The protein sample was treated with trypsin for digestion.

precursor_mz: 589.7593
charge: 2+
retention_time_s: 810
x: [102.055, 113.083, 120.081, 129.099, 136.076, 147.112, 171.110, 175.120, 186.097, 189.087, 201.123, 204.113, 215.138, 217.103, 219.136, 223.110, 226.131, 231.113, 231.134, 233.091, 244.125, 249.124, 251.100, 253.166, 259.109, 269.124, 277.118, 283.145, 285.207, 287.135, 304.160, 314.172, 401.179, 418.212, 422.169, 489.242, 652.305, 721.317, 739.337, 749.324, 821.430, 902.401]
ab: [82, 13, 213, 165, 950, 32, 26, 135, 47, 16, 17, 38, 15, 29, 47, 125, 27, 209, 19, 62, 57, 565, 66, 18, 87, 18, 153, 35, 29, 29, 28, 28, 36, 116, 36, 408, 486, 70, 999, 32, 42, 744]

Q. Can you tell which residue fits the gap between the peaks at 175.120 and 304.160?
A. Difference 129.040, in line with glutamate (E) (residue mass 129.043).

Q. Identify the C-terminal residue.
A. Arginine, written R.

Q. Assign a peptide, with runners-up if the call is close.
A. EFYSYANER
Estimated confidence: 0.99

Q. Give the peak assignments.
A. 739.337: y6+, 136.076: immonium Y, 902.401: y7+, 249.124: a2+, 652.305: y5+, 489.242: y4+, 120.081: immonium F, 277.118: b2+, 175.120: y1+, 259.109: b2-H2O+, 102.055: a1+, 401.179: y3-NH3+, 422.169: b3-H2O+, 287.135: y2-NH3+, 304.160: y2+

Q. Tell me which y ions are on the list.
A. y1, y2, y4, y5, y6 and y7.

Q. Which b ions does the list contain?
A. b2.

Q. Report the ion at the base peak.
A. That's y6+ at m/z 739.337, in other words the last 6 residues (SYANER), charge 1+.

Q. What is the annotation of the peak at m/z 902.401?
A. What appears at m/z 902.401 is y7+, namely the last 7 residues (YSYANER), charge 1+.